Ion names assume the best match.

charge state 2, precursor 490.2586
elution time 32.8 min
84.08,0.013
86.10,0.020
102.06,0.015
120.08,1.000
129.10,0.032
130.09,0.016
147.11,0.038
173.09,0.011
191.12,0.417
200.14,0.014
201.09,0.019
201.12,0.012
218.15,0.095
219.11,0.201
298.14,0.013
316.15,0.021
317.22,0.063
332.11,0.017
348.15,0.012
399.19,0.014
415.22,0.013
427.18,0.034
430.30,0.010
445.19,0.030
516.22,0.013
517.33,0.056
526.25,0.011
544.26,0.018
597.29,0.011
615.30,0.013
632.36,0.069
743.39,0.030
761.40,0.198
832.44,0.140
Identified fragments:
m/z 147.11: y1 +K
m/z 218.15: y2 +A
m/z 317.22: y3 +V
m/z 430.30: y4 +L
m/z 517.33: y5 +S
m/z 632.36: y6 +D
m/z 761.40: y7 +E
m/z 832.44: y8 +A
m/z 219.11: b2 +FA
m/z 348.15: b3 +E
m/z 129.10: y1-H2O
m/z 130.09: y1-NH3
m/z 200.14: y2-H2O
m/z 201.12: y2-NH3
m/z 743.39: y7-H2O
m/z 191.12: a2
m/z 173.09: int(AE-CO)
m/z 201.09: int(AE)
m/z 298.14: int(DSL-H2O)
m/z 316.15: int(DSL)
m/z 332.11: int(EDS)
m/z 415.22: int(DSLV)
m/z 445.19: int(EDSL)
m/z 84.08: imm. K-NH3
m/z 86.10: imm. L/I
m/z 102.06: imm. E
m/z 120.08: imm. F
Candidate: FAEDSLVAK
Chance of being right: 99%
Modified residues: none | Calculated monoisotopic mass: 978.5022 Da | Precursor mass error: +0.4 ppm | Matched intensity: 96% | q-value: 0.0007 | Source protein: N-alpha-acetyltransferase NAT5 (NAT5, Q08689) | Protein's organism: Saccharomyces cerevisiae | Termini: one end was not made by the enzyme

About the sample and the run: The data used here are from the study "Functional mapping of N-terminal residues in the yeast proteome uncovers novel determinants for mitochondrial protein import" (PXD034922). Sample organism: Saccharomyces cerevisiae. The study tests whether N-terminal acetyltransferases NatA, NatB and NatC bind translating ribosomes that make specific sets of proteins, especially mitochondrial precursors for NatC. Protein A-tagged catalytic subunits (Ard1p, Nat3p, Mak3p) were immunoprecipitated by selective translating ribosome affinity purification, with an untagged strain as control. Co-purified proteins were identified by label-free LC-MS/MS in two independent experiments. Sample details: strain: BY4741; material: cells; genotype: ARD1-protein A tagged; treatment: bait Ard1p (NatA); extract: IgG affinity purification of translating ribosomes (sel-TRAP). The proteins had been digested by trypsin. Instrument: Q Exactive, HCD.